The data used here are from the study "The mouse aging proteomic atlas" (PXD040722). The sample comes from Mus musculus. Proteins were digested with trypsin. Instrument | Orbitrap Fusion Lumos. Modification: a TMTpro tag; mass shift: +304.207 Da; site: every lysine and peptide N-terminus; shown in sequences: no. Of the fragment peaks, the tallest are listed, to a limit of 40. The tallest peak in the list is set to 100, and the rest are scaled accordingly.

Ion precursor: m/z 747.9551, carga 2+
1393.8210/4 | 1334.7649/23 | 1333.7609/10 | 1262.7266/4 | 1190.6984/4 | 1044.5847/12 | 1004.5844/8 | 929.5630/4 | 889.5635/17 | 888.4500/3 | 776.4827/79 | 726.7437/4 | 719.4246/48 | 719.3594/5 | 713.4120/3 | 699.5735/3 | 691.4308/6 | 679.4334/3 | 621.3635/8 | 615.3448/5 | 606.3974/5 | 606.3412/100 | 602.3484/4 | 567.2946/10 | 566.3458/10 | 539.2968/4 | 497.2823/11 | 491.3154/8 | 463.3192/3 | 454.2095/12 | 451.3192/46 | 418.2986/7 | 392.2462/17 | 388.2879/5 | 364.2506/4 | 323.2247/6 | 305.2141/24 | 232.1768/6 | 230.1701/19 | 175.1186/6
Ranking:
1. TAELPLDK	98%
Mods: only the fixed ones; Monoisotopic mass: 1493.8950 Da; Precursor error: +0.4 ppm; Intensity explained: 62%; Cleavages seen: 5 of 7; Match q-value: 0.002; From protein: Metal-response element-binding transcription factor 2 (Mtf2, Q02395); Position in protein: 417-424; Order taken from the database: T1-E3
Matched peaks:
305.2141  whole tag
451.3192  y1
566.3458  y2
606.3412  b3
679.4334  y3
691.4308  a4
719.4246  b4
776.4827  y4
889.5635  y5
929.5630  b6
1044.5847  b7